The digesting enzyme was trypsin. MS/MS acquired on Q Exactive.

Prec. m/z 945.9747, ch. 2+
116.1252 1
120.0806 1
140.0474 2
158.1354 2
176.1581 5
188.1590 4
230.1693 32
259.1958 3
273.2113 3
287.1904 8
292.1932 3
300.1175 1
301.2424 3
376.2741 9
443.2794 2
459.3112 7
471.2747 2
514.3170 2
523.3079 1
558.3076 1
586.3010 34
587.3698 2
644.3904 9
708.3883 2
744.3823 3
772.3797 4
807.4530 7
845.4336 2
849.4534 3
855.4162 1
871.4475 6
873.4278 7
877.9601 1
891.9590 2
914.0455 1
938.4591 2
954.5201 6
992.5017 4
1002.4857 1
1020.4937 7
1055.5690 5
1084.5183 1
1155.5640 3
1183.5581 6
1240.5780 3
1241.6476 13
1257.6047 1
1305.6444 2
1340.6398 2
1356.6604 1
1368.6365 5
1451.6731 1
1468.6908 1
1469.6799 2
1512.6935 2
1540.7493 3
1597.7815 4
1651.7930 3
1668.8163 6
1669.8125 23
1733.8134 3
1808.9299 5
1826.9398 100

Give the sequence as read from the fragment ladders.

The 2+ precursor at m/z 945.9747 corresponds to a neutral mass of 1889.935 Da.

y ladder, starting at 19.018 for water plus a proton, read from the C-terminus:
y1 376.2741: +357.2563 = K(+229.16)
y2 523.3079: +147.0338 = M(+15.99)
y4 708.3883: +185.0804 = possibly A + N, or G + Q (order not shown)
y5 871.4475: +163.0592 = Y
y? 1305.6444: +434.1969 = a gap that this step does not resolve
End of the y ladder to MH+: 585.30 = a gap that this step does not resolve

The b ions, taken from the N-terminus, build up from a proton (1.007):
b1 287.1904: +286.1831 = G with the terminal +229.16
b3 471.2747: +184.0843 = possibly P + S (order not shown)
b4 586.3010: +115.0263 = D
b5 772.3797: +186.0787 = W
b6 873.4278: +101.0481 = T
b7 1020.4937: +147.0659 = F
b8 1183.5581: +163.0644 = Y
b9 1240.5780: +57.0199 = G
b10 1368.6365: +128.0585 = Q
From the last b ion to the whole peptide (MH+ - H2O): 504.30 = possibly K(+229.16) + M(+15.99) (order not shown)

Reading, N- to C-terminus: (+229.16)-G<gap 184.0843>DWTFYGQM(+15.99)K(+229.16) (unresolved stretches are given as masses).

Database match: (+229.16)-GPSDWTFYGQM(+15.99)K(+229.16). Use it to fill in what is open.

PS weighs 184.085, for the gap of 184.0843.
Calculated mass 1889.939 Da; observed 1889.935 Da.

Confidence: firm, 99%
Fragment ions: y1 +K(+229.16) (376.2741); y2 +M(+15.99) (523.3079); y4 +GQ (708.3883); y5 +Y (871.4475); y8 +WTF (1305.6444); b1 +(+229.16)-G (287.1904); b3 +PS (471.2747); b4 +D (586.3010); b5 +W (772.3797); b6 +T (873.4278); b7 +F (1020.4937); b8 +Y (1183.5581); b9 +G (1240.5780); b10 +Q (1368.6365); y2-CH4SO (459.3112); y3-CH4SO (587.3698); y4-CH4SO (644.3904); y5-CH4SO (807.4530); y6-CH4SO (954.5201); y7-CH4SO (1055.5690); y8-CH4SO (1241.6476); y11-CH4SO (1540.7493); b6-H2O (855.4162); b7-H2O (1002.4857); b11-CH4SO (1451.6731); a1 (259.1958); a3 (443.2794); a4 (558.3076); a5 (744.3823); a6 (845.4336); a7 (992.5017); a8 (1155.5640); a10 (1340.6398); internal PSD (300.1175); immonium F (120.0806); cleaved tag (230.1693)